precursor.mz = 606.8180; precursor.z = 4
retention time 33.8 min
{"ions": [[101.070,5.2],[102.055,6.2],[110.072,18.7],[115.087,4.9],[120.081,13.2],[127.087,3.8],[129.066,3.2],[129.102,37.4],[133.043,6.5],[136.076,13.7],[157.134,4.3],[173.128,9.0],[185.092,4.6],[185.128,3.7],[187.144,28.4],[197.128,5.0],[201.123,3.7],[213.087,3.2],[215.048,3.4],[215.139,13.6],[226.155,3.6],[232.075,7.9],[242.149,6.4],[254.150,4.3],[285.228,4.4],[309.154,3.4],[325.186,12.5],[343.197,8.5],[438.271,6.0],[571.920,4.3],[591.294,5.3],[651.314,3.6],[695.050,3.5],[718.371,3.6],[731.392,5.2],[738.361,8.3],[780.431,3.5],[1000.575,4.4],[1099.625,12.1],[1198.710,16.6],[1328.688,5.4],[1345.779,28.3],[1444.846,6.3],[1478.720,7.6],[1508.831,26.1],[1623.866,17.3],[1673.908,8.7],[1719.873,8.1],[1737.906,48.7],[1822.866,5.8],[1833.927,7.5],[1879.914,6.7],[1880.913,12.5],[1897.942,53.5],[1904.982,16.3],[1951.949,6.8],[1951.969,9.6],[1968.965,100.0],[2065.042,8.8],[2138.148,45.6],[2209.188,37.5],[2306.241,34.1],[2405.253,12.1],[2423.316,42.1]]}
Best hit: AGLTIAC[Carbamidomethyl]NDYFVVHM[Oxidation]KQKGKK 0.99
Precursor mass error: -1.0 ppm
Matched intensity: 65%
Bonds covered: 12 of 20
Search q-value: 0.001
Source protein: Protein S100-A10 (S100A10, P60903)
Residues: 77-97
Observed mass: 2423.243 Da
Order not shown by the fragments: A1-G2, H14-K21
Interpreted peaks: 101.070 is a(2); 110.072 is imm(H); 120.081 is imm(F); 129.066 is b(2); 129.102 is y(1)-18; 133.043 is imm(C(cam)); 136.076 is imm(Y); 157.134 is int(IA-28); 185.128 is int(IA); 187.144 is int(LT-28); 197.128 is int(LT-18); 215.139 is int(LT); 232.075 is int(AC[Carbamidomethyl]); 242.149 is b(3); 325.186 is b(4)-18; 343.197 is b(4); 438.271 is b(5)-18; 1000.575 is y(8); 1099.625 is y(9); 1198.710 is y(10); 1345.779 is y(11); 1444.846 is y(12)-64; 1508.831 is y(12); 1623.866 is y(13); 1673.908 is y(14)-64; 1737.906 is y(14); 1879.914 is y(15)-18; 1880.913 is y(15)-17; 1897.942 is y(15); 1904.982 is y(16)-64; 1951.949 is y(16)-17; 1968.965 is y(16); 2065.042 is y(17)-17

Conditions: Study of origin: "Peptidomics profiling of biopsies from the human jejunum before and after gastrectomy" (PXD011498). Species sampled: Homo sapiens. Conditions of this sample: material: jejunum biopsy tissue; extract: peptides, guanidine HCl homogenate, acetonitrile precipitation, HLB solid phase extraction, reduced and alkylated. Undigested sample; no protease applied. The instrument used was Q Exactive.